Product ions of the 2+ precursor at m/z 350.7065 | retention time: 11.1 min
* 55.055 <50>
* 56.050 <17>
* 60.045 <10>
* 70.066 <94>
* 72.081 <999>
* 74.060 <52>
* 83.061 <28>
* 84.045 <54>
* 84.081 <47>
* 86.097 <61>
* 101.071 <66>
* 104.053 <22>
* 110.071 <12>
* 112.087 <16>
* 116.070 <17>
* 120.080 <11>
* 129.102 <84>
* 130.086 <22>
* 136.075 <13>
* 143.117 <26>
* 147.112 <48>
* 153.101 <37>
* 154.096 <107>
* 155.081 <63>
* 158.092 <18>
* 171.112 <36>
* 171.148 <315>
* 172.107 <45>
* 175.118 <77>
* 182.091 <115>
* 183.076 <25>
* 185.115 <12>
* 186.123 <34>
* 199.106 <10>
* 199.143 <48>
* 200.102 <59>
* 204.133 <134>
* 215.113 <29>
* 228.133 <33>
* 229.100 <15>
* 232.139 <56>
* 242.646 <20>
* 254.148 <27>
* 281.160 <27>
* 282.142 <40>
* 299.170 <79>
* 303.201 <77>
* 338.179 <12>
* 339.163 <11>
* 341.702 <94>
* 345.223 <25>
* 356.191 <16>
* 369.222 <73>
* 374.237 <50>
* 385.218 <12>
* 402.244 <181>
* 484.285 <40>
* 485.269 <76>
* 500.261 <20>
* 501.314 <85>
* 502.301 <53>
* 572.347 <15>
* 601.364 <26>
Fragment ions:
72.081	Imm-V
402.244	y4
182.091	b2-18
341.702	precursor-18(2+)
501.314	y5
299.170	b3
175.118	y1
101.071	a1
86.097	Imm-L/I
200.102	b2
232.139	y2
84.045	Imm-Q-17
172.107	a2
282.142	b3-17
484.285	y5-17
171.112	internal AV
228.133	internal AVG
215.113	y2-17
281.160	b3-18
143.117	internal AV-28
345.223	y3
183.076	b2-17
242.646	y5-17(2+)
158.092	y1-17
112.087	Imm-R-17
356.191	b4
572.347	y6
338.179	b4-18
385.218	y4-17
339.163	b4-17
Best candidate: QAVGLGR 99%
Mass error: -6.2 ppm
Explained intensity: 58%
Bond coverage: 6 of 6
From protein: Putative NADH-quinone oxidoreductase, subunit G (NITMOv2_0163, A0A0K2G6N0)
Protein positions: 381-387
Organism: Nitrospira moscoviensis
Order taken from the database: none

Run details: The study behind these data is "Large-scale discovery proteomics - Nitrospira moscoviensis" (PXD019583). Sampled organism(s): Nitrospira moscoviensis. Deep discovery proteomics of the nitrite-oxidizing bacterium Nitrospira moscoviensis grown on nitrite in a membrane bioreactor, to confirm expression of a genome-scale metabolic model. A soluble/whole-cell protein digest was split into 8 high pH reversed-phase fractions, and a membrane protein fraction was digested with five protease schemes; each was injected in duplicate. Recorded for this sample: run type: fraction series; strain: M-1; genome: NZ_CP011801.1; material: cells; medium: NOB mineral salts medium with nitrite; setting: membrane bioreactor, steady state; extract: soluble protein fraction, high pH reversed-phase fractionated; fraction: high pH fraction 2. Protein digestion was performed with trypsin. Spectra from Q Exactive.